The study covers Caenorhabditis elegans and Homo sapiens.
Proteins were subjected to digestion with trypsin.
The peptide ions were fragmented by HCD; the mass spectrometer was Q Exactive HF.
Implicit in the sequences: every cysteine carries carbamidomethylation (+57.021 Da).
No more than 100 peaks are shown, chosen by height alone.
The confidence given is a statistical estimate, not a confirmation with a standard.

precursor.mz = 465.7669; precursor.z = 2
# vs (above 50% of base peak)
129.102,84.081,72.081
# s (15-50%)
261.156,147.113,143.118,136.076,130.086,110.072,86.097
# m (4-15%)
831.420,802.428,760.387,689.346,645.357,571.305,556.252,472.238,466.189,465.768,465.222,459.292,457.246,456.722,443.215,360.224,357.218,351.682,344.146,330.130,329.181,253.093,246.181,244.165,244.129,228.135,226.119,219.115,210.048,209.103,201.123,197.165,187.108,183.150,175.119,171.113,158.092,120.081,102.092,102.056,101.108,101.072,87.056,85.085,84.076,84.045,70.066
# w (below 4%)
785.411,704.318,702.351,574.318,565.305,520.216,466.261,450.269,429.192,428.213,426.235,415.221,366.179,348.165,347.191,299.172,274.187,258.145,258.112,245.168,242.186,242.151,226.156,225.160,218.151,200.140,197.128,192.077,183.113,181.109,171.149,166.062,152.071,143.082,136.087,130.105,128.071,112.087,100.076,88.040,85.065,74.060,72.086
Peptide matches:
1. KLDDVVNK: almost certain
Modified residues: none; Elemental formula: C40H71N11O14; Monoisotopic mass: 929.5182 Da; Bonds covered: 7 of 7; Taxon: Caenorhabditis elegans; Order not shown by the fragments: none
Marked peaks: immonium K-17 84.081 | y1-18 129.102 | immonium V 72.081 | y1 147.113 | immonium L/I 86.097 | y1-17 130.086 | y2 261.156 | internal DDV 330.130 | p(2+) 465.768 | a1 101.108 | y2-17 244.129 | internal LDD 344.146 | p-17(2+) 457.246 | y6 689.346 | y7 802.428 | y3 360.224 | immonium K-17 iso1 85.085 | b5 571.305 | b3 357.218 | internal LDDV 443.215 | b4 472.238 | immonium N 87.056 | y4 459.292 | immonium D 88.040 | y7-17 785.411 | y1-18 iso1 130.105 | internal DVVN 428.213 | b2 242.186 | b2-17 225.160 | y5 574.318
Likely also present: VADGLQEAK (2+), giving b2 171.113 | y2 218.151 | y3 347.191 | y6 645.357 | y7 760.387 | y8 831.420